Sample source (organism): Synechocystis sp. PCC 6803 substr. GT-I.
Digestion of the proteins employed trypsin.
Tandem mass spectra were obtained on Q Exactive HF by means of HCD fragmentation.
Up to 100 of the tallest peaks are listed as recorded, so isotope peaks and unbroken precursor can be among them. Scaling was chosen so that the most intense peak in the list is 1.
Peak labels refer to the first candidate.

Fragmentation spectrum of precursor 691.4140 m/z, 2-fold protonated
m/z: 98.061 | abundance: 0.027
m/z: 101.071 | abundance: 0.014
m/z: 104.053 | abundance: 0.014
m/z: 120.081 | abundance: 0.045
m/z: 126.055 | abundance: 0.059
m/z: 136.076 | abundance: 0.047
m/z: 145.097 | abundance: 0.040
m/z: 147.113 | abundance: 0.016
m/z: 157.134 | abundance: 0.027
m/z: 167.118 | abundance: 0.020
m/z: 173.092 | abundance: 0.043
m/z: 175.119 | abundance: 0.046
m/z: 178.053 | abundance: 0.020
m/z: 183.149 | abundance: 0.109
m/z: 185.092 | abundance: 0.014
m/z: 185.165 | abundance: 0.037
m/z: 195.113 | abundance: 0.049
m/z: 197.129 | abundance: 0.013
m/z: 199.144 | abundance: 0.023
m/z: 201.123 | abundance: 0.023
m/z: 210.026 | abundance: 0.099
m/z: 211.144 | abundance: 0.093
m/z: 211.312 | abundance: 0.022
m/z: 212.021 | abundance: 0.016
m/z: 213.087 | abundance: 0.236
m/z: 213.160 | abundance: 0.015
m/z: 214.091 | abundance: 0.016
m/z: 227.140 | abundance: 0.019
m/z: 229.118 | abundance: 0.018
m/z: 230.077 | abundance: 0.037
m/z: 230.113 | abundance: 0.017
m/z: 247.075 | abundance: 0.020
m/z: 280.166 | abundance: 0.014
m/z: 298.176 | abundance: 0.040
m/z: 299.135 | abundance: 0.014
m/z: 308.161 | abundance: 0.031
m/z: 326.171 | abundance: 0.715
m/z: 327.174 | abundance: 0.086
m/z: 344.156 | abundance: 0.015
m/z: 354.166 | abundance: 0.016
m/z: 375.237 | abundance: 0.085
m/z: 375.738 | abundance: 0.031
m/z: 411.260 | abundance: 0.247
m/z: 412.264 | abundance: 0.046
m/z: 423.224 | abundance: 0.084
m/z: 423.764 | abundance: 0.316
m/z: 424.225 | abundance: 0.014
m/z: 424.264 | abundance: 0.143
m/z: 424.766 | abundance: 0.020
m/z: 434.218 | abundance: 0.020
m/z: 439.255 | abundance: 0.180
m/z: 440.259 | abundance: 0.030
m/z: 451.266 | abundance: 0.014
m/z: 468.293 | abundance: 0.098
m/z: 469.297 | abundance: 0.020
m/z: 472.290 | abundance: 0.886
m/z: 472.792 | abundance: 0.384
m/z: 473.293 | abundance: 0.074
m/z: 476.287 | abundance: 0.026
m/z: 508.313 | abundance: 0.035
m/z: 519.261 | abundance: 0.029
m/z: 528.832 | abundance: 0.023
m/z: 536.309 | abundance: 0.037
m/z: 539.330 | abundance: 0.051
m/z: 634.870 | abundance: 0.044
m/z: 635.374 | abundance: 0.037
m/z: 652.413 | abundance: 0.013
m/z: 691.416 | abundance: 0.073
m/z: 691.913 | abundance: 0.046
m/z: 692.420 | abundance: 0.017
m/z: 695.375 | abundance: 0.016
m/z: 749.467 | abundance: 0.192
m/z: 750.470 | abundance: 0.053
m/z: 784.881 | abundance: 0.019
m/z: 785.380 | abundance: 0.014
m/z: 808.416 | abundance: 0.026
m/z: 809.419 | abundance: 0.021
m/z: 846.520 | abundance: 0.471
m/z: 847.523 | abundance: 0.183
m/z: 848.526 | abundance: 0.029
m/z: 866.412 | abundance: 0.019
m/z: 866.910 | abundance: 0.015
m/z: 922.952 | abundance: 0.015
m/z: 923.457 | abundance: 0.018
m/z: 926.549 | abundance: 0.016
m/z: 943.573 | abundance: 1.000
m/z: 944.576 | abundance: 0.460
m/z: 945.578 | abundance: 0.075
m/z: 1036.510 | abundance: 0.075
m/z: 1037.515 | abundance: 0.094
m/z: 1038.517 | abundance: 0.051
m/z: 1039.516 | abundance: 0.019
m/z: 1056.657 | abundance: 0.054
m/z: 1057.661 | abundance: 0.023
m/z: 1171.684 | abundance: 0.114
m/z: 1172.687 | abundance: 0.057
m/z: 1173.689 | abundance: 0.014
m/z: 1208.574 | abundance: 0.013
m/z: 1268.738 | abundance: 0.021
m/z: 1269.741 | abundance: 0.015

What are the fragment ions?
175.119 [y1 +R] | 468.293 [y4 +PPV] | 539.330 [y5 +A] | 652.413 [y6 +I] | 749.467 [y7 +P] | 375.237 [y7^2] | 846.520 [y8 +P] | 423.764 [y8^2] | 943.573 [y9 +P] | 472.290 [y9^2] | 1056.657 [y10 +L] | 528.832 [y10^2] | 1171.684 [y11 +D] | 1268.738 [y12 +P] | 634.870 [y12^2] | 211.144 [b2 +IP] | 326.171 [b3 +D] | 439.255 [b4 +L] | 536.309 [b5 +P] | 451.266 [y4-NH3] | 926.549 [y9-NH3] | 308.161 [b3-H2O] | 183.149 [a2] | 298.176 [a3] | 411.260 [a4] | 508.313 [a5] | 691.416 [parent^2] | 167.118 [internal-PP-CO] | 185.092 [internal-PD-CO] | 195.113 [internal-PP] | 197.129 [internal-PV] | 201.123 [internal-DL-CO] | 213.087 [internal-PD] | 229.118 [internal-DL] | 423.224 [internal-PDLP] | 476.287 [internal-PPPIA] | 214.091 [internal-PD+i] | 327.174 [b3+i] | 375.738 [y7^2+i] | 412.264 [a4+i] | 424.225 [internal-PDLP+i] | 424.264 [y8^2+i] | 424.766 [y8^2+2i] | 440.259 [b4+i] | 469.297 [y4+i] | 472.792 [y9^2+i] | 473.293 [y9^2+2i] | 635.374 [y12^2+i] | 691.913 [parent^2+i] | 692.420 [parent^2+2i] | 750.470 [y7+i] | 847.523 [y8+i] | 848.526 [y8+2i] | 944.576 [y9+i] | 945.578 [y9+2i] | 1057.661 [y10+i] | 1172.687 [y11+i] | 1173.689 [y11+2i] | 1269.741 [y12+i]

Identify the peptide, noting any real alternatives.
* IPDLPPPIAPPVR | 99%

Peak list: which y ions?
y1, y4, y5, y6, y7, y8, y9, y10, y11 and y12.